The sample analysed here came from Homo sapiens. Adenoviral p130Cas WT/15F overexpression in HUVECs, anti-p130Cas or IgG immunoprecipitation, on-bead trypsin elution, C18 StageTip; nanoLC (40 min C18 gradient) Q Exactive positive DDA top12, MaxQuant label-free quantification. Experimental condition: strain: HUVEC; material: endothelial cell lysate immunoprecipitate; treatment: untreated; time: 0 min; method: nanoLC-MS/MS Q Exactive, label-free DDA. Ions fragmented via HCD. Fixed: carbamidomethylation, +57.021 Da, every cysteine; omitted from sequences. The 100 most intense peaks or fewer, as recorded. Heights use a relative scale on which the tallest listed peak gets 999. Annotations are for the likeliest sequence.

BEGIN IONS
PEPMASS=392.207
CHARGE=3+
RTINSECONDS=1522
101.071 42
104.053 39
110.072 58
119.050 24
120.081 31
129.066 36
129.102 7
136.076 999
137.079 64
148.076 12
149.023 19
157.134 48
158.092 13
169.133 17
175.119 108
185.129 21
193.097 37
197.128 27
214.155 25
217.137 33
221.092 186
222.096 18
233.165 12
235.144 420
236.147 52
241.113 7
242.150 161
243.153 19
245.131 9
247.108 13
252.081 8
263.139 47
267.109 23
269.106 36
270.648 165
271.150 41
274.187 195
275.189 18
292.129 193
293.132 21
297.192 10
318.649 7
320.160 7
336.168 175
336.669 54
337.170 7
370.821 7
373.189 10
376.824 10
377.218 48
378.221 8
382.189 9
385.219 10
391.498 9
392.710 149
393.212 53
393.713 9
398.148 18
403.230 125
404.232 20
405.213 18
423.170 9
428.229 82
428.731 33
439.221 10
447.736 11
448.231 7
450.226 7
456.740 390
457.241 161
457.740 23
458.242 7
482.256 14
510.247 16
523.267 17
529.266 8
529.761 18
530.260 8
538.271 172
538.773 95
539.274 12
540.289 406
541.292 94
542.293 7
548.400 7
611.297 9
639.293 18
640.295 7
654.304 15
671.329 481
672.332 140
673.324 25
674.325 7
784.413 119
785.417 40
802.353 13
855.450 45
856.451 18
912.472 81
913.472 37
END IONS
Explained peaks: int. GA-CO (101.071), immonium M (104.053), immonium H (110.072), int. GA (129.066), immonium Y (136.076), immonium Y isotope (137.079), int. AI-CO (157.134), y1-NH3 (158.092), y1 (175.119), int. AI (185.129), int. YG-CO (193.097), int. YG (221.092), int. YG isotope (222.096), a2 (235.144), a2 isotope (236.147), int. MH-CO (241.113), int. GAI (242.150), int. GAI isotope (243.153), b2-H2O (245.131), b2 (263.139), int. HE (267.109), int. MH (269.106), y4(2+) (270.648), y4(2+) isotope (271.150), y2 (274.187), y2 isotope (275.189), int. YGA (292.129), int. YGA isotope (293.132), b3 (320.160), y5(2+) (336.168), y5(2+) isotope (336.669), y5(2+) 2nd isotope (337.170), b4-H2O (373.189), int. IMH (382.189), y3-H2O (385.219), int. MHE (398.148), y3 (403.230), y3 isotope (404.232), int. YGAI (405.213), y7(2+) (428.229), y7(2+) isotope (428.731), y8-H2O(2+) (447.736), y8(2+) (456.740), y8(2+) isotope (457.241), y8(2+) 2nd isotope (457.740), y8(2+) 3rd isotope (458.242), y4-NH3 (523.267), y9-H2O(2+) (529.266), y9-NH3(2+) (529.761), y9-NH3(2+) isotope (530.260), y9(2+) (538.271), y9(2+) isotope (538.773), y9(2+) 2nd isotope (539.274), y4 (540.289), y4 isotope (541.292), y4 2nd isotope (542.293), y5-NH3 (654.304), y5 (671.329), y5 isotope (672.332), y6 (784.413), y6 isotope (785.417), y7 (855.450), y7 isotope (856.451), y8 (912.472), y8 isotope (913.472)
Top hit: VYGAIMHEVR [very high, 99%]
Calculated monoisotopic mass: 1173.5965 Da | Intensity explained: 90% | Source protein: von Willebrand factor (VWF, P04275) | Position in protein: 2042-2051 | Protein's organism: Homo sapiens | Precursor neutral mass: 1173.599 Da